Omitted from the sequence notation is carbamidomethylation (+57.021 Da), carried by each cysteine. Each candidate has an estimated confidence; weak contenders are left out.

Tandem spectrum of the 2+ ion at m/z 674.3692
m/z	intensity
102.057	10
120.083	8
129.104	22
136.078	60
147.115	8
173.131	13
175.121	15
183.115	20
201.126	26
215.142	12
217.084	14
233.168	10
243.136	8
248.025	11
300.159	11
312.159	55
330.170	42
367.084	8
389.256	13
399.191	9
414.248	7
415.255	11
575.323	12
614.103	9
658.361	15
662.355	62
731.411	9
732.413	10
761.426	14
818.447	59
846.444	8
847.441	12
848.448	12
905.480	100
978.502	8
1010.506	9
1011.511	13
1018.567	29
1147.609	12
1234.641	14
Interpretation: ISELSGVSADTIR
P(correct): 99%
Molecular formula: C56H98N16O22
Calculated mass: 1346.7042 Da
Error: +14.6 ppm
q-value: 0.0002
Source protein: MerR family transcriptional regulator (RAK27_17290, A0AAW9K9Y9)
Species: Carnobacterium maltaromaticum
Stretches of unproven order: A9-D10, T11-I12
Annotation:
102.057	10	imm E
120.083	8	n/a
129.104	22	n/a
136.078	60	n/a
147.115	8	n/a
173.131	13	a2
175.121	15	y1
183.115	20	b2-H2O
201.126	26	b2
215.142	12	internal TI
217.084	14	internal SE
233.168	10	n/a
243.136	8	internal EL
248.025	11	n/a
300.159	11	n/a
312.159	55	b3-H2O
330.170	42	b3
367.084	8	n/a
389.256	13	y3
399.191	9	n/a
414.248	7	n/a
415.255	11	n/a
575.323	12	y5
614.103	9	n/a
658.361	15	n/a
662.355	62	y6
731.411	9	n/a
732.413	10	n/a
761.426	14	y7
818.447	59	y8
846.444	8	n/a
847.441	12	n/a
848.448	12	n/a
905.480	100	y9
978.502	8	n/a
1010.506	9	n/a
1011.511	13	n/a
1018.567	29	y10
1147.609	12	y11
1234.641	14	y12

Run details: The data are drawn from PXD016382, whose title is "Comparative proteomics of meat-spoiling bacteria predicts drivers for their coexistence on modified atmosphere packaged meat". Sample conditions: material: bacterial cells; medium: meat simulation medium; time: exponential growth phase. Proteins were subjected to digestion with trypsin. The peptide ions were fragmented by HCD; the mass spectrometer was Q Exactive HF-X.